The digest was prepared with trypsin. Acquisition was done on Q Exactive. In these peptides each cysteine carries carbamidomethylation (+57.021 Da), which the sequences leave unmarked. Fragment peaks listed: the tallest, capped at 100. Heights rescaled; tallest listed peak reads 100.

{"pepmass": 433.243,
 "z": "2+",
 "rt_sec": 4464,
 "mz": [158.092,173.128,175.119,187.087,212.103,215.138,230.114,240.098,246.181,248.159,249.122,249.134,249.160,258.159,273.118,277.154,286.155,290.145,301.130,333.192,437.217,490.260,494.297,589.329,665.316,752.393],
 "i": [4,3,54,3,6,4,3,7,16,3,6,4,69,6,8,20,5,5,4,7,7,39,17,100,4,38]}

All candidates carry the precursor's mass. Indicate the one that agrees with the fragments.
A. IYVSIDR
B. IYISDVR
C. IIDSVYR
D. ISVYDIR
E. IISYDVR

Option A, IYVSIDR. The number of matched b and y ions is 6 for A, 4 for B, 2 for C, 2 for D and 2 for E.

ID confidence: almost certain, 99%
Ion assignments:
175.119,y_1
290.145,y_2
490.260,y_4
589.329,y_5
752.393,y_6
277.154,b_2
158.092,y_1-NH3
273.118,y_2-NH3
249.160,a_2